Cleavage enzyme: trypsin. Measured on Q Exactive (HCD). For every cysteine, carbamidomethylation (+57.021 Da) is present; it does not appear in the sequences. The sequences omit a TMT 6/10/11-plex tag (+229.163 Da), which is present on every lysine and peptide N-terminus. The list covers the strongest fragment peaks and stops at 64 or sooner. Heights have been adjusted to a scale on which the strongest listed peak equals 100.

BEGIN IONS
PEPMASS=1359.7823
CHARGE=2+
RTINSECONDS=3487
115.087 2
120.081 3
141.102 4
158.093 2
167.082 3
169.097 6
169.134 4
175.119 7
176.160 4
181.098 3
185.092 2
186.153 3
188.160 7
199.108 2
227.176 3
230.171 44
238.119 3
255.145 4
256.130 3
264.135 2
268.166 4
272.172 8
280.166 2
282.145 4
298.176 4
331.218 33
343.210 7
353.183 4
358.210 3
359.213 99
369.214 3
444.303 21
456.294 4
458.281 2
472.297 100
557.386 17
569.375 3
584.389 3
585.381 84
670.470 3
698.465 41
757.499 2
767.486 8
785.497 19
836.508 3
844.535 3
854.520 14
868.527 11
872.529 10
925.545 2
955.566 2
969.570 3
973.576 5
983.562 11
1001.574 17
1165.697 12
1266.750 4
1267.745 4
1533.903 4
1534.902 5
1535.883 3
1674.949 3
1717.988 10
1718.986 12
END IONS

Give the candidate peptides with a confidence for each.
{"ELILSSEPSPAVTPVTPTTLIAPR": "high"}

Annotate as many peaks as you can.
b2 472.30, b1 359.21, b3 585.38, tag ion 230.17, b4 698.47, a1 331.22, a2 444.30, b5 785.50, a3 557.39, b7 1001.57, b6-H2O 854.52, y11 1165.70, y17 M+1 1718.99, b7-H2O 983.56, y8 868.53, b6 872.53, y17 1717.99, y2 272.17, b5-H2O 767.49, y3 343.21, y1 175.12, int(PA) 169.10, a7 973.58, y15 M+1 1534.90, y15 1533.90, int(PSP) 282.15, y2-NH3 255.15, y12 M+1 1267.75, int(PAV) 268.17, y12 1266.75, int(VTP) 298.18, y4 456.29, int(PSPA) 353.18, int(PA-CO) 141.10, a6 844.54, a4 670.47, int(TP-H2O) 181.10, int(PS-H2O) 167.08, int(SPA) 256.13, y9 969.57, y5 569.38, int(SPA-H2O) 238.12, int(LI) 227.18, int(PAVT) 369.21, int(TP) 199.11, int(PSP-H2O) 264.14, int(VTP-H2O) 280.17, a5 757.50, int(PS) 185.09, y1-NH3 158.09

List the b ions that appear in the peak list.
b1, b2, b3, b4, b5, b6 and b7.

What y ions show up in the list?
y1, y2, y3, y4, y5, y8, y9, y11, y12, y15 and y17.